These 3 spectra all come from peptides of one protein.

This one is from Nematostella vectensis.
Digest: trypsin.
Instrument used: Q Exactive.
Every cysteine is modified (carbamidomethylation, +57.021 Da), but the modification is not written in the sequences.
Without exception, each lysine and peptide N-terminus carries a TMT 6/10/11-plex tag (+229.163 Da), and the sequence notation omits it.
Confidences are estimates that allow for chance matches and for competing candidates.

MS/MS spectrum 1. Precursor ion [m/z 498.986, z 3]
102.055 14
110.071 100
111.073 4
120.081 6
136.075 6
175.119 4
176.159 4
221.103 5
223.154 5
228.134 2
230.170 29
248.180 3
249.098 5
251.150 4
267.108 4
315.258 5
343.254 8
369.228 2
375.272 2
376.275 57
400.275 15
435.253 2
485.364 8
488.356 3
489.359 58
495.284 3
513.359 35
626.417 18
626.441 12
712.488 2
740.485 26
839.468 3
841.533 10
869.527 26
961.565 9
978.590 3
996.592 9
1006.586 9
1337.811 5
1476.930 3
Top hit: IGILNEHLK (prob. 0.99)
Assignments: {"imm. H": 110.071, "y2": 489.359, "y1": 376.275, "b3": 513.359, "tag ion": 230.170, "b5": 740.485, "b6": 869.527, "y3": 626.417, "b2": 400.275, "imm. E": 102.055, "b4": 626.441, "a6": 841.533, "b7": 1006.586, "a3": 485.364, "b1": 343.254, "internal-EH-H2O": 249.098, "a1": 315.258, "internal-HL-CO": 223.154, "imm. H isotope": 111.073, "internal-EH": 267.108, "internal-HL": 251.150, "a7": 978.590, "b7-NH3++": 495.284, "y5++": 435.253, "y4-H2O++": 369.228, "a5": 712.488, "internal-LN": 228.134}

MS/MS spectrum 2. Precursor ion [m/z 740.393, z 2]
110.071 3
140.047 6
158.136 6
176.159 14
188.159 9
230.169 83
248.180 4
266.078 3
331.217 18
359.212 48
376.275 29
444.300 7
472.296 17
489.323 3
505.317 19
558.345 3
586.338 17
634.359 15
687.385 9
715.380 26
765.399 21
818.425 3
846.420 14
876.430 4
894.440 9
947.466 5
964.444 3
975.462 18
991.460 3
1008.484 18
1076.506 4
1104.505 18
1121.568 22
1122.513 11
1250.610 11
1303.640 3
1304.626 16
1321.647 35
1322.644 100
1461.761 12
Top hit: ELNEMEEK (prob. 0.99)
Assignments: {"tag ion": 230.169, "b1": 359.212, "y1": 376.275, "b4": 715.380, "y7": 1121.568, "y4": 765.399, "y2": 505.317, "a1": 331.217, "b7": 1104.505, "y6": 1008.484, "b6": 975.462, "b2": 472.296, "b3": 586.338, "y3": 634.359, "b5": 846.420, "y5": 894.440, "a4": 687.385, "a2": 444.300, "a6": 947.466, "a7": 1076.506, "y5-H2O": 876.430, "a3": 558.345, "a5": 818.425, "y6-NH3": 991.460}

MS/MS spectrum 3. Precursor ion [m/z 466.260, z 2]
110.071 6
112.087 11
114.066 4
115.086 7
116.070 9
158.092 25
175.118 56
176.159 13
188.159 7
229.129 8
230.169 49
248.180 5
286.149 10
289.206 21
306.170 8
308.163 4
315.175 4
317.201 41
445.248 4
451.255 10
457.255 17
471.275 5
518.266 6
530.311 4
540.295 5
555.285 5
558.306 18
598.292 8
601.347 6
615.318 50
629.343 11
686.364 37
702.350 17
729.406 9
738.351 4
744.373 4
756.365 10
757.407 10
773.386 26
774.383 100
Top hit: SPGSAGAR (prob. 0.99)
Assignments: {"y1": 175.118, "y7": 615.318, "tag ion": 230.169, "b1": 317.201, "b6": 686.364, "y1-NH3": 158.092, "a1": 289.206, "b4": 558.306, "parent-H2O++": 457.255, "b5": 629.343, "imm. R-NH3": 112.087, "y3-NH3": 286.149, "b7": 757.407, "a7": 729.406, "y2-NH3": 229.129, "y7-NH3": 598.292, "a5": 601.347, "y6": 518.266, "b4-H2O": 540.295, "b3": 471.275, "a4": 530.311, "y7++": 308.163}

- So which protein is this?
  Dynein light intermediate chain (NEMVEDRAFT_v1g40628, A7RRH9).

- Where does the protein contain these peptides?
  ELNEMEEK (134-141), IGILNEHLK (281-289), SPGSAGAR (354-361).

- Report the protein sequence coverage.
  25 of 422 residues, which is 6%.